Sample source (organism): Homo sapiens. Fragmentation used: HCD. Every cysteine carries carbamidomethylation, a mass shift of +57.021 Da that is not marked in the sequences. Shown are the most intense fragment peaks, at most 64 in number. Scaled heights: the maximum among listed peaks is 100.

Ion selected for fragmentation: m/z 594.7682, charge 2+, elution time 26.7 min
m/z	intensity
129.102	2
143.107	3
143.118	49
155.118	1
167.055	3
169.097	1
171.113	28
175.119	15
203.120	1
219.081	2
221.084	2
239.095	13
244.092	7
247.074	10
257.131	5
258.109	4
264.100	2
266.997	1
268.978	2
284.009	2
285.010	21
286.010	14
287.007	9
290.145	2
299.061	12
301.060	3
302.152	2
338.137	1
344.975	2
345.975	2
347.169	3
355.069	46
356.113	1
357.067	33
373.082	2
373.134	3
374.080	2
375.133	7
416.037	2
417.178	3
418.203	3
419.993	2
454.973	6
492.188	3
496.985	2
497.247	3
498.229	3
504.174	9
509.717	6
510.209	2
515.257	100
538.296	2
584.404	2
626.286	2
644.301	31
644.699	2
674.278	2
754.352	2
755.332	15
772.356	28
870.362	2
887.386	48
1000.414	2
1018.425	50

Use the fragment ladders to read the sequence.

Charge 2+ and m/z 594.7682 put the neutral mass of the precursor at 1187.522 Da.

y ladder as read from the C-terminus, with water plus a proton (19.018) as the base:
y1 175.119: +156.101 = R
y2 290.145: +115.026 = D
y3 347.169: +57.024 = G
y4 418.203: +71.034 = A
y5 515.257: +97.054 = P
y6 644.301: +129.044 = E
y7 772.356: +128.055 = Q
y8 887.386: +115.030 = D
y9 1018.425: +131.039 = M
The whole peptide (MH+) lies 170.10 above the last y ion, matching a mass that would fit A + V, or G + L/I

b series | from N-terminus | start H+ (1.007):
b2 171.113: +170.106 = a mass that would fit A + V, or G + L/I
b3 302.152: +131.039 = M
b4 417.178: +115.026 = D
b6 674.278: +257.100 = a mass that would fit A + W, or C(+57.02) + P, or E + Q

Combined: [gap 170.106]MDQEPAGDR. These steps give only the mass of each gap.

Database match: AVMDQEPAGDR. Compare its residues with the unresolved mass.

170.106: AV, 170.106 by calculation
Peptide mass: 1187.524 Da (calculated).

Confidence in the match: 0.99
Peaks accounted for: a2 (143.118), internal PA (169.097), b2 (171.113), y1 (175.119), internal MD-28 (219.081), internal DQ (244.092), internal MD (247.074), internal QE (258.109), y2 (290.145), b3 (302.152), y3 (347.169), internal DQE (373.134), internal MDQ (375.133), b4 (417.178), y4 (418.203), y5-18 (497.247), y5-17 (498.229), internal MDQE (504.174), y9^2 (509.717), y5 (515.257), y6-18 (626.286), y6 (644.301), b6 (674.278), y7-18 (754.352), y7-17 (755.332), y7 (772.356), y8-17 (870.362), y8 (887.386), y9-18 (1000.414), y9 (1018.425)